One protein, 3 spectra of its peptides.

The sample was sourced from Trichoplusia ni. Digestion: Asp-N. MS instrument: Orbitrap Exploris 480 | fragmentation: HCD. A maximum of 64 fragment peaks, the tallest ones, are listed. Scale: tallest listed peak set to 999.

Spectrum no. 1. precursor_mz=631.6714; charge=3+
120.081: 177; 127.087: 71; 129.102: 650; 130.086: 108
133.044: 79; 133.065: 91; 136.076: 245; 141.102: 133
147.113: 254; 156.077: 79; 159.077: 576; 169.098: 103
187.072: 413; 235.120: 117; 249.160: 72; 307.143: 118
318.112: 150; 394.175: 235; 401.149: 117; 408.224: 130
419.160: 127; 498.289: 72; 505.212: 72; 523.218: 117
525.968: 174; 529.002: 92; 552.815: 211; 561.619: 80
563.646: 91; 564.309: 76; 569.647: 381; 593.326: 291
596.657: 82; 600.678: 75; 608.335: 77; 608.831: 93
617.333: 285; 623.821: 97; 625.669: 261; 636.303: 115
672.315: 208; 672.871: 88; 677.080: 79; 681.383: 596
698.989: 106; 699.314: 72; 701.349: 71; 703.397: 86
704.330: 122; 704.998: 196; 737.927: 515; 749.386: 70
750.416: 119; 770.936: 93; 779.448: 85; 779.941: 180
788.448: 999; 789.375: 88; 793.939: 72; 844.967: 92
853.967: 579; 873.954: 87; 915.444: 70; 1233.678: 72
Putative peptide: DAMTLKEARKLIESC(+57.02)K
Estimated confidence: high
Ion assignments:
147.113: y1 +K
307.143: y2 +C(+57.02)
394.175: y3 +S
523.218: y4 +E
636.303: y5 +I
749.386: y6 +L
552.815: y9++ +ARK
617.333: y10++ +E
681.383: y11++ +K
737.927: y12++ +L
788.448: y13++ +T
525.968: y13+++
853.967: y14++ +M
569.647: y14+++
593.326: y15+++ +A
187.072: b2 +DA
318.112: b3 +M
419.160: b4 +T
789.375: b7 +LKE
750.416: b13++
793.939: b14++ +S
873.954: b15++ +C(+57.02)
129.102: y1-H2O
130.086: y1-NH3
505.212: y4-H2O
608.335: y10-H2O++
672.871: y11-NH3++
779.448: y13-H2O++
779.941: y13-NH3++
844.967: y14-H2O++
401.149: b4-H2O
159.077: a2
625.669: prec-H2O+++
133.044: C(cam) immonium

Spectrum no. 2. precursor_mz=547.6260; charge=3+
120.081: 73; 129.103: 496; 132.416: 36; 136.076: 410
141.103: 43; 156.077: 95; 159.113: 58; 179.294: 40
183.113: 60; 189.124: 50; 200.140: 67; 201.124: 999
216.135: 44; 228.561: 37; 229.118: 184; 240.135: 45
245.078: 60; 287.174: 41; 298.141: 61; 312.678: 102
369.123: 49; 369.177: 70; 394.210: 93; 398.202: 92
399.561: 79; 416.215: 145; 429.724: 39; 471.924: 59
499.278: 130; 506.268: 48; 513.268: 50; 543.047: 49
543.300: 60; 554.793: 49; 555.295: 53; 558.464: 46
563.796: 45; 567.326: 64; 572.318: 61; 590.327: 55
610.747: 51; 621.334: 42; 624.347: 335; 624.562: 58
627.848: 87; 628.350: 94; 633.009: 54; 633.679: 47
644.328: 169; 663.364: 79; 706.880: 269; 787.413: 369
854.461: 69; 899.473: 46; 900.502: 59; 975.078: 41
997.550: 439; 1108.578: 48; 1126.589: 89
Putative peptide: DLSAKEPLYGKRTY
Estimated confidence: high
Ion assignments:
567.326: y4
624.347: y5 +G
312.678: y5++
787.413: y6 +Y
394.210: y6++
900.502: y7 +L
997.550: y8 +P
499.278: y8++
1126.589: y9 +E
563.796: y9++
627.848: y10++ +K
663.364: y11++ +A
706.880: y12++ +S
229.118: b2 +DL
644.328: b6
854.461: b8 +PL
1108.578: y9-H2O
554.793: y9-H2O++
298.141: b3-H2O
369.177: b4-H2O
201.124: a2
200.140: internal AK
287.174: internal SAK
416.215: internal SAKE
136.076: Y immonium
555.295: y9-H2O++ 13C
628.350: y10++ 13C

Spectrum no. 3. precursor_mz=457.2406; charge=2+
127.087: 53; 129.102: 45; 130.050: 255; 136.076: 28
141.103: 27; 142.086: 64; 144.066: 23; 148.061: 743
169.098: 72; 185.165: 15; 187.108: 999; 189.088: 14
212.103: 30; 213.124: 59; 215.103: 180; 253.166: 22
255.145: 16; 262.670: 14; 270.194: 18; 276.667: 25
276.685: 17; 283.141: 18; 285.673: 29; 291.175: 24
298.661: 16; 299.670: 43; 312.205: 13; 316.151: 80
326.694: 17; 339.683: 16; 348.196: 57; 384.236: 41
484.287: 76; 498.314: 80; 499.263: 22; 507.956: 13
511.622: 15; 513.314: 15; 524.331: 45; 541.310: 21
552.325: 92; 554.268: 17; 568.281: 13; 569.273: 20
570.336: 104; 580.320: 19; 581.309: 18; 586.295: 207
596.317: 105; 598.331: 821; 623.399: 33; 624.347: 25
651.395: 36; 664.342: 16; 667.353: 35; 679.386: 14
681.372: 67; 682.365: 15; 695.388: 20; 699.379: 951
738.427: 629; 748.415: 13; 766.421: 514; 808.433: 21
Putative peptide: DVLRGGPAE
Estimated confidence: high
Ion assignments:
148.061: y1 +E
316.151: y3 +PA
586.295: y6 +RGG
699.379: y7 +L
215.103: b2 +DV
484.287: b4 +LR
541.310: b5 +G
598.331: b6 +G
299.670: b6++
695.388: b7 +P
348.196: b7++
766.421: b8 +A
130.050: y1-H2O
568.281: y6-H2O
569.273: y6-NH3
681.372: y7-H2O
580.320: b6-H2O
581.309: b6-NH3
339.683: b7-NH3++
748.415: b8-H2O
187.108: a2
513.314: a5
570.336: a6
738.427: a8
141.103: internal PA-CO
169.098: internal PA
212.103: internal GGP
270.194: internal LR
283.141: internal GGPA
384.236: internal LRGG

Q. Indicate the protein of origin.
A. Tight junction protein ZO-1-like isoform X1 (LOC113499368, A0A7E5W4N3).